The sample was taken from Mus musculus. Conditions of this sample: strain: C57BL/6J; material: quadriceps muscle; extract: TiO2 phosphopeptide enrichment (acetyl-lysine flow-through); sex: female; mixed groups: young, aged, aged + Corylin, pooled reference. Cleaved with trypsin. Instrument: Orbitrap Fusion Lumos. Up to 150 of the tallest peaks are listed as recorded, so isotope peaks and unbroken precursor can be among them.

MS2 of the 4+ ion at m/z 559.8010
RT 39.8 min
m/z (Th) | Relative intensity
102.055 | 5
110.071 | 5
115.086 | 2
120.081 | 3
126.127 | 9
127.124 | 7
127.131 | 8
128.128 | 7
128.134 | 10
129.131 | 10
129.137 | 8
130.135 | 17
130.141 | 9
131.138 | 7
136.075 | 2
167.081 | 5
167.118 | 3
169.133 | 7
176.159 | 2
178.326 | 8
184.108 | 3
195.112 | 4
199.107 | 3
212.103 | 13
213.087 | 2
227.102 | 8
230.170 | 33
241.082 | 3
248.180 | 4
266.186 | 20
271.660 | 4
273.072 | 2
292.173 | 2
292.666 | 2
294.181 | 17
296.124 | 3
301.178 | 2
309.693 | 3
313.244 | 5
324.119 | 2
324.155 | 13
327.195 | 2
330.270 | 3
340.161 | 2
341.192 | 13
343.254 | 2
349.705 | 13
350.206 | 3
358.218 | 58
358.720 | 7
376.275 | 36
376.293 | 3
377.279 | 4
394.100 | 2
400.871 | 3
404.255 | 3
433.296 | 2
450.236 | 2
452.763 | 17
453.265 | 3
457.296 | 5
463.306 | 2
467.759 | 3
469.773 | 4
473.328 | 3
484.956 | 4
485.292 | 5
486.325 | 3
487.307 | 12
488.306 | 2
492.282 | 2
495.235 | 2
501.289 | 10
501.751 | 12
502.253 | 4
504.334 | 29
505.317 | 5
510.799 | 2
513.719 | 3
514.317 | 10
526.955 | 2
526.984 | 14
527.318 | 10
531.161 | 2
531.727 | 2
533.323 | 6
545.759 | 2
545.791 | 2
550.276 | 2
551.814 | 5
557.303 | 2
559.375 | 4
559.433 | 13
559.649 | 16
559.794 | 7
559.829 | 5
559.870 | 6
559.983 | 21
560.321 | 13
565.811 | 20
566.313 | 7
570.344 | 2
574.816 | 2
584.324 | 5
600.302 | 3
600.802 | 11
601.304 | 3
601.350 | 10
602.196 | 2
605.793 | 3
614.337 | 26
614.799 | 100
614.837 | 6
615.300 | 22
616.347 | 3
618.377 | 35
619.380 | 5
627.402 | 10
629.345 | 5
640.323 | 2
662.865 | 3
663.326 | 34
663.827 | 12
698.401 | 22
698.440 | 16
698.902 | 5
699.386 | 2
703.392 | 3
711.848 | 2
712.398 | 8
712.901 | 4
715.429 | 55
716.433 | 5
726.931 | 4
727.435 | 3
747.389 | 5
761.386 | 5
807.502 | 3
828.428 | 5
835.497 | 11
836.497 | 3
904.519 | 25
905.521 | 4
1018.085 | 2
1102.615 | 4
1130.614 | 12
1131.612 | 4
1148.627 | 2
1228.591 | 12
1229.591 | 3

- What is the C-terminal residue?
  K, that is, lysine.

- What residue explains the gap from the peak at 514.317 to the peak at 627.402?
  The residue mass of leucine or isoleucine (L/I) is 113.084, which matches the gap of 113.085.

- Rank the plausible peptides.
    (+229.16)-QVGLAHS(+79.97)PEPPVPNQK(+229.16) 0.99

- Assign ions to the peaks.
  b9^2+ (614.799), y4^2+ (358.218), y4 (715.429), y1 (376.275), y3 (618.377), b10^2+ (663.326), tag ion (230.170), y2 (504.334), b10-98^2+ (614.337), b7-98 (904.519), b9^2+ M+1 (615.300), y4-17 (698.401), b9-98^2+ (565.811), reporter (130.135), b7-98^2+ (452.763), int PPV (294.181), b5 (698.440), y4-17^2+ (349.705), int PN (212.103), int PEP (324.155), b10^2+ M+1 (663.827), b9 (1228.591), y2-17 (487.307), b9-98 (1130.614), b7^2+ (501.751), b6 (835.497), b4 (627.402), b8-98^2+ (501.289), reporter (129.131), b3 (514.317), y3-17 (601.350), reporter (128.134), reporter (126.127), reporter (130.141), reporter (129.137), b12-98^2+ (712.398), reporter (127.131), int PE (227.102), b9-98^2+ M+1 (566.313), y4^2+ M+1 (358.720), reporter (128.128), reporter (131.138), reporter (127.124), b10-98^2+ M+1 (614.837), imm. E (102.055), b12^2+ (761.386), y4 M+1 (716.433), imm. H (110.071), b2 (457.296), y3 M+1 (619.380), b7-98 M+1 (905.521), y1 M+1 (377.279), b7^2+ M+1 (502.253), b12-98^2+ M+1 (712.901), int PP (195.112), b9-98 M+1 (1131.612), int PN-28 (184.108), b11-98^2+ (662.865), int PE-28 (199.107), int PP-28 (167.118), a6 (807.502), b9-18^2+ (605.793), a3 (486.325), y3^2+ (309.693), b6 M+1 (836.497), b9 M+1 (1229.591), y4-17^2+ M+1 (350.206), b7-98^2+ M+1 (453.265), int S(+79.97)PE (394.100), y3-17^2+ (301.178), y2-17 M+1 (488.306), b8^2+ (550.276), int PNQ (340.161), b11^2+ (711.848), int HS(+79.97)PE (531.161)

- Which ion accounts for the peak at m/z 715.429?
  The annotation at m/z 715.429 is y4, which stands for the last 4 residues (PNQK), charge 1+.

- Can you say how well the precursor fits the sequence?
  The mass error is -3.1 ppm, as the calculated m/z is 559.8027.

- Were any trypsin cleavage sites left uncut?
  Count: 0.